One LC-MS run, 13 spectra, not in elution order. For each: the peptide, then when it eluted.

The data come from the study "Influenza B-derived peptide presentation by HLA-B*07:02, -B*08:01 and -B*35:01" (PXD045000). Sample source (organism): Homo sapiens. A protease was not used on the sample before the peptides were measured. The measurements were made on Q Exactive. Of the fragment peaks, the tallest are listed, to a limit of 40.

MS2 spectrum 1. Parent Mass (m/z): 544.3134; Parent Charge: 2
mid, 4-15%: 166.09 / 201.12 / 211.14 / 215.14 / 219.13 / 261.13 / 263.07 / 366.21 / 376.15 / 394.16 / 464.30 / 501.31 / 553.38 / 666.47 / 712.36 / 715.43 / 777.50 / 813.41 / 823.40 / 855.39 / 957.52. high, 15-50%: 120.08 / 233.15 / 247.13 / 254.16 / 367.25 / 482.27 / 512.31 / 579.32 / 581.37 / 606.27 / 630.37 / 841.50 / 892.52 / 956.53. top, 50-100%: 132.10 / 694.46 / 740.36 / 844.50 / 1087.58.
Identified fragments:
mz,ion
132.10,y1
247.13,y2
394.16,y3
581.37,b5
694.46,b6
841.50,b7
376.15,y3-H2O
777.50,b7-CH4SO
553.38,a5
666.47,a6
512.31,precursor-CH4SO++
367.25,int. PRL
Peptide candidates:
- TPRLILM[Oxidation]DL	0.99
RT (min): 54.9

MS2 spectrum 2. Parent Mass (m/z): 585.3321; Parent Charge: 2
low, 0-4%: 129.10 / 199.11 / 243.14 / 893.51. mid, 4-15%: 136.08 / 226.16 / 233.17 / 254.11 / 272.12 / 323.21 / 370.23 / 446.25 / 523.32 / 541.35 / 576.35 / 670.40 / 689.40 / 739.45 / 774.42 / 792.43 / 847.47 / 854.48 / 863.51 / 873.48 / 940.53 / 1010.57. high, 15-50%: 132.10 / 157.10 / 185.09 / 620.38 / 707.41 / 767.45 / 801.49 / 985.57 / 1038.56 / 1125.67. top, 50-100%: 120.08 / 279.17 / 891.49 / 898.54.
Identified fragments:
mz,ion
132.10,y1
279.17,y2
801.49,y7
898.54,y8
985.57,y9
185.09,b2
272.12,b3
792.43,b8
891.49,b9
446.25,b9++
1038.56,b10
254.11,b3-H2O
774.42,b8-H2O
873.48,b9-H2O
157.10,a2
199.11,int. PT
226.16,int. PK
323.21,int. PPK
523.32,int. PKPTV
620.38,int. PPKPTV
670.40,int. PKPTVF
Peptide candidates:
- SPSPPKPTVFI	0.99
RT (min): 46.4

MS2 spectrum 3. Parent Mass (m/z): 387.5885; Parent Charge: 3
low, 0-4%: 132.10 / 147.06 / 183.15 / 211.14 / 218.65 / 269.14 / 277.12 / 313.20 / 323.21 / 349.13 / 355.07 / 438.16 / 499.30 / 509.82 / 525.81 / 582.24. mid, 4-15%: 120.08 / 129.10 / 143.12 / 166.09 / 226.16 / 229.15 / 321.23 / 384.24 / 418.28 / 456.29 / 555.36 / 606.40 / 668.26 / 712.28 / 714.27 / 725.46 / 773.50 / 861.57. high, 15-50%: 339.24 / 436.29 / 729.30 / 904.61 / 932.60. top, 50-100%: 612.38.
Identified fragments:
mz,ion
132.10,y1
229.15,y2
456.29,y4
555.36,y5
612.38,y6
725.46,y7
226.16,b2
339.24,b3
436.29,b4
218.65,b4++
606.40,b6
861.57,b8
932.60,b9
211.14,y2-H2O
321.23,b3-H2O
418.28,b4-H2O
904.61,a9
313.20,int. GVR
384.24,int. GVRA
Peptide candidates:
- KPLPLGVRAPL	0.99
RT (min): 39.3

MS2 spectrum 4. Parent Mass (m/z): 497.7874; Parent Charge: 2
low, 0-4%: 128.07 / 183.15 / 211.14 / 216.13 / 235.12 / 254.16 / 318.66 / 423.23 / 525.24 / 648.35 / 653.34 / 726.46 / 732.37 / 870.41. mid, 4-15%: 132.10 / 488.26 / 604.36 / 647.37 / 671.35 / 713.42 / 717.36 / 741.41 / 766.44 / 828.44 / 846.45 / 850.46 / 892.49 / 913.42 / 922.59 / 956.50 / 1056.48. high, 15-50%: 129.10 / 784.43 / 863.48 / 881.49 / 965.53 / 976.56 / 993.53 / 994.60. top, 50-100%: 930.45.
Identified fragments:
mz,ion
132.10,y1
647.37,y6
784.43,y7
881.49,y8
211.14,b2
648.35,b6
863.48,b8
717.36,b7-H2O
846.45,b8-NH3
423.23,b8-H2O++
183.15,a2
Peptide candidates:
- LPHSVNSKL	0.99
RT (min): 25.1

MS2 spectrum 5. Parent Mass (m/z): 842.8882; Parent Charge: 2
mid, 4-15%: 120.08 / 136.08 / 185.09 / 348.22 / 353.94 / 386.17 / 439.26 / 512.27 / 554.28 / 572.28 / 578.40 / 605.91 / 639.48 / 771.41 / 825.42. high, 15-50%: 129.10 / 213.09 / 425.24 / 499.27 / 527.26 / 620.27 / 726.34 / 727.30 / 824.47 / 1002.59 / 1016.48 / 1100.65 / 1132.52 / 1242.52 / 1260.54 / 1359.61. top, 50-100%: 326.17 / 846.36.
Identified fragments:
mz,ion
386.17,y3
620.27,y5
846.36,y7
1016.48,y9
1260.54,y11
1359.61,y12
213.09,b2
326.17,b3
425.24,b4
554.28,b5
726.34,b7
1242.52,y11-H2O
185.09,a2
727.30,int. PEFSHE
120.08,imm. F
Peptide candidates:
- DPLVEDGIPEFSHET	0.99
RT (min): 60.3

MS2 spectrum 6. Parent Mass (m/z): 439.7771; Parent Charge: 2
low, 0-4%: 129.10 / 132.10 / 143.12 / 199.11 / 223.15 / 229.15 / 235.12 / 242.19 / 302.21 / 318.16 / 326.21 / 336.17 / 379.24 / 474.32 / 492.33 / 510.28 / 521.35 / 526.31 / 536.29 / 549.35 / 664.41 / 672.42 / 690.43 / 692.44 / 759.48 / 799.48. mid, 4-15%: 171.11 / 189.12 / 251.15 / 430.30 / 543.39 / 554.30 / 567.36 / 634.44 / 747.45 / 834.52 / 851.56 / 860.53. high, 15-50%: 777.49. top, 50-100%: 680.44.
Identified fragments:
mz,ion
132.10,y1
189.12,y2
302.21,y3
430.30,y4
543.39,y5
680.44,y6
777.49,y7
199.11,b2
336.17,b3
690.43,b6
747.45,b7
318.16,b3-H2O
672.42,b6-H2O
171.11,a2
223.15,int. HL-CO
235.12,int. PH
242.19,int. LK
251.15,int. HL
379.24,int. HLK
492.33,int. HLKL
Peptide candidates:
- TPHLKLGL	0.99
RT (min): 35.3

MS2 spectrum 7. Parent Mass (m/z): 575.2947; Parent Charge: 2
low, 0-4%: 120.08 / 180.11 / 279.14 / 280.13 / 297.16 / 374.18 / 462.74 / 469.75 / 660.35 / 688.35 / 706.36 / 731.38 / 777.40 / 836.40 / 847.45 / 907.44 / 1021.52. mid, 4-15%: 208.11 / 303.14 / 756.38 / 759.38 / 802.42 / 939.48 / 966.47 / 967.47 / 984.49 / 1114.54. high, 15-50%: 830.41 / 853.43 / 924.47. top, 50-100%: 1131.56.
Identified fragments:
mz,ion
303.14,y2
374.18,y3
756.38,y6
853.43,y7
924.47,y8
462.74,y8++
1021.52,y9
297.16,b3
847.45,b8
836.40,y7-NH3
907.44,y8-NH3
208.11,b2-H2O
279.14,b3-H2O
280.13,b3-NH3
759.38,b7-NH3
830.41,b8-NH3
967.47,b9-NH3
688.35,int. PPREAH
120.08,imm. F
Peptide candidates:
- QPAPPREAHF	0.99
RT (min): 25.8

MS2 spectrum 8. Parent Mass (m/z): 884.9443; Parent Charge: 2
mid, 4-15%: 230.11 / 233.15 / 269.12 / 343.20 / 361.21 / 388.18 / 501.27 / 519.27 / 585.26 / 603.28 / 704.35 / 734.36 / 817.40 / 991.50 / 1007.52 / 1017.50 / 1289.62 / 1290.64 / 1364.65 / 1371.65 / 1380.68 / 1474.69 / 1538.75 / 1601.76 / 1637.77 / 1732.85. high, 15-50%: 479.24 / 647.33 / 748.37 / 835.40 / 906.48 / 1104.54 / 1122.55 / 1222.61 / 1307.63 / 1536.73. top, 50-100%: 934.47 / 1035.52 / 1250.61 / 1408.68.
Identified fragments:
mz,ion
233.15,y2
361.21,y3
519.27,y5
734.36,y7
1290.64,y13
479.24,b4
647.33,b6
748.37,b7
835.40,b8
934.47,b9
1035.52,b10
1122.55,b11
1250.61,b12
1307.63,b13
1408.68,b14
1536.73,b15
1637.77,b16
343.20,y3-H2O
501.27,y5-H2O
817.40,b8-H2O
1017.50,b10-H2O
1104.54,b11-H2O
1289.62,b13-H2O
906.48,a9
1007.52,a10
1222.61,a12
1380.68,a14
230.11,int. TQ
388.18,int. GTQT
Peptide candidates:
- [Gln->pyro-Glu]-QPRNPATSVTSQGTQTL	0.99
RT (min): 46.1

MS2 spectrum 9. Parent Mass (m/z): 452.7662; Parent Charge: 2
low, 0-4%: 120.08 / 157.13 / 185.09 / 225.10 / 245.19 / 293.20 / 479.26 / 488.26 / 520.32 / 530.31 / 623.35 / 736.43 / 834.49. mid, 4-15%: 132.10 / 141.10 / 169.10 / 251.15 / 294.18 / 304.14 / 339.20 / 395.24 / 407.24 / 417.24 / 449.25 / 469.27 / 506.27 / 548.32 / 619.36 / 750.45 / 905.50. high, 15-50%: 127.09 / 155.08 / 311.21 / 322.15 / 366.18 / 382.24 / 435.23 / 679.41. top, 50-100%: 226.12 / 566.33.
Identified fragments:
mz,ion
132.10,y1
245.19,y2
382.24,y3
469.27,y4
566.33,y5
679.41,y6
750.45,y7
155.08,b2
226.12,b3
339.20,b4
548.32,y5-H2O
127.09,a2
311.21,a4
141.10,int. PA-CO
169.10,int. PA
185.09,int. PS
225.10,int. SH
251.15,int. HL
304.14,int. PSH-H2O
322.15,int. PSH
435.23,int. IPSH
Peptide candidates:
- GPAIPSHLL	0.99
RT (min): 44.9

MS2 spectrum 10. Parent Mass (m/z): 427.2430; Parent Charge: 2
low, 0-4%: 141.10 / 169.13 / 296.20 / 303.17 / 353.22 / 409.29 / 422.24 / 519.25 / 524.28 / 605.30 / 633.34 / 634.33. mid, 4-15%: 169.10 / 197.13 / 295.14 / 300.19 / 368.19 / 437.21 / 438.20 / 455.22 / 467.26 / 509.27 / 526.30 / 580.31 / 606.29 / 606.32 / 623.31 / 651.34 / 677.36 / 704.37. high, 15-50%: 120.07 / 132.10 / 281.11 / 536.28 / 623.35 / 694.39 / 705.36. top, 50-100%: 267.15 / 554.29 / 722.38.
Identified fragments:
mz,ion
132.10,y1
300.19,y3
197.13,b2
296.20,b3
353.22,b4
467.26,b5
554.29,b6
651.34,b7
722.38,b8
536.28,b6-H2O
633.34,b7-H2O
704.37,b8-H2O
705.36,b8-NH3
169.13,a2
526.30,a6
623.35,a7
694.39,a8
141.10,int. PA-CO
169.10,int. PA
368.19,int. PVGN
455.22,int. PVGNS
Peptide candidates:
- VPVGNSPAL	0.98
RT (min): 40.8

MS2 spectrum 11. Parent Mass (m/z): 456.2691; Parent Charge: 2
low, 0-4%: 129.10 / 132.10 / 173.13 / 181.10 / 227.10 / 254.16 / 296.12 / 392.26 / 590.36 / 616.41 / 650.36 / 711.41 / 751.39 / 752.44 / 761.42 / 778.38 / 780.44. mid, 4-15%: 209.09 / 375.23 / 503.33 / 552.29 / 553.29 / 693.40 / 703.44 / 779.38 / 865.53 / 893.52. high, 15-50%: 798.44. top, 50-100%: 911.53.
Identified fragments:
mz,ion
132.10,y1
375.23,y3
503.33,y4
616.41,y5
703.44,y6
209.09,b2
296.12,b3
693.40,b6
780.44,b7
181.10,a2
752.44,a7
911.53,precursor
Peptide candidates:
- [Gln->pyro-Glu]-QPSLKRSL	0.99
RT (min): 32.3

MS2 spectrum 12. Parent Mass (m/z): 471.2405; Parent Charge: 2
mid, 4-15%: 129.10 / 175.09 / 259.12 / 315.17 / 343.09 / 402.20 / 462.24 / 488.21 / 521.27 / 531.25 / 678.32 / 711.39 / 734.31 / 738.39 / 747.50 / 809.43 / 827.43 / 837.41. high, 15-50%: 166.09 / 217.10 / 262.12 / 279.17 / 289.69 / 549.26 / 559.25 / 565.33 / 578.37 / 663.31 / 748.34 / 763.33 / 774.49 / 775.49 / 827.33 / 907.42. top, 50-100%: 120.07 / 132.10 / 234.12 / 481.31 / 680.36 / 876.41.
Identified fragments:
mz,ion
132.10,y1
279.17,y2
565.33,y5
680.36,y6
827.43,y7
262.12,b2
663.31,b6
488.21,b4-NH3
559.25,b5-NH3
234.12,a2
462.24,precursor-H2O++
315.17,int. DKA
402.20,int. DKAS
Peptide candidates:
- NFDKASFL	0.98
RT (min): 46.1

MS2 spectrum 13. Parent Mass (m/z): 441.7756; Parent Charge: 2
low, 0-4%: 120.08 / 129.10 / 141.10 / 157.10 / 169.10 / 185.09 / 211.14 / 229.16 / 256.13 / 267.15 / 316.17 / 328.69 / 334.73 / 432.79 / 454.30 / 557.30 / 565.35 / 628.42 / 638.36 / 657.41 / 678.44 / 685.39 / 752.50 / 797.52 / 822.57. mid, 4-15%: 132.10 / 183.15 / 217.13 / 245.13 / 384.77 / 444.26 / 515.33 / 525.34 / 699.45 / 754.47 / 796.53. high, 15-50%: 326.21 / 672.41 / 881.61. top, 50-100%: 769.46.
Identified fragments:
mz,ion
132.10,y1
229.16,y2
326.21,y3
454.30,y4
525.34,y5
672.41,y6
769.46,y7
211.14,b2
183.15,a2
217.13,int. PF-CO
245.13,int. PF
316.17,int. PFA
444.26,int. PFAK
638.36,int. PFAKPP
120.08,imm. F
Peptide candidates:
- IPFAKPPL	0.99
RT (min): 45.8